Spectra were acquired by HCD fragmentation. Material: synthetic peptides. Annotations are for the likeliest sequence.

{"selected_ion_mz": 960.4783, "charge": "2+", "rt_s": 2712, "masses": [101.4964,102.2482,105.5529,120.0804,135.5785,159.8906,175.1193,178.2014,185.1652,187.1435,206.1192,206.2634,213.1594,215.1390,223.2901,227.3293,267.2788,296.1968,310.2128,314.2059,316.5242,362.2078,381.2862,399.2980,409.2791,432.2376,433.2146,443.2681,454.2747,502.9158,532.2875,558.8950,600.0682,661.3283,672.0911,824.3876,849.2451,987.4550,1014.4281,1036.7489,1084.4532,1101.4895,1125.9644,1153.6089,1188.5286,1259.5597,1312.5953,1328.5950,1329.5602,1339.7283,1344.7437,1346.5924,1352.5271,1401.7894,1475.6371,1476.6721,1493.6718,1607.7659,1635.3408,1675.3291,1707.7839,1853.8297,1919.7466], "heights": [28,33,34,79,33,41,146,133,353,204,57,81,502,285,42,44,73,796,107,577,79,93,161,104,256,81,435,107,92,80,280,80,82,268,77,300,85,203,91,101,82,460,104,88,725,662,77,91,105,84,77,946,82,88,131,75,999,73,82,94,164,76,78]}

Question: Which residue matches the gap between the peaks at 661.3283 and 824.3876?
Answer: The residue matching the gap of 163.0593 is tyrosine (Y), residue mass 163.0633.

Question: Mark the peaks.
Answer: 120.0804 is immonium F; 175.1193 is y(1); 185.1652 is a(2); 187.1435 is int(LT-CO); 213.1594 is b(2); 215.1390 is int(LT); 296.1968 is b(3)-H2O; 314.2059 is b(3); 362.2078 is int(TIF); 409.2791 is b(4)-H2O; 433.2146 is y(4); 532.2875 is y(5); 661.3283 is y(6); 824.3876 is y(7); 987.4550 is y(8); 1084.4532 is y(9)-NH3; 1101.4895 is y(9); 1188.5286 is y(10); 1259.5597 is y(11); 1328.5950 is y(12)-H2O; 1329.5602 is y(12)-NH3; 1346.5924 is y(12); 1475.6371 is y(13)-H2O; 1493.6718 is y(13); 1707.7839 is y(15)

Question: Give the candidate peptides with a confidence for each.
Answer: VLTIFSASNYYEVGSNR
Match confidence: 99%

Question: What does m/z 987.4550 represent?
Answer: The ion observed at m/z 987.4550 is y(8). It represents the last 8 residues (YYEVGSNR), charge 1+.

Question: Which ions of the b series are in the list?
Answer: b2 and b3.

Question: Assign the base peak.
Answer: What appears at m/z 1493.6718 is y(13), namely the last 13 residues (FSASNYYEVGSNR), charge 1+.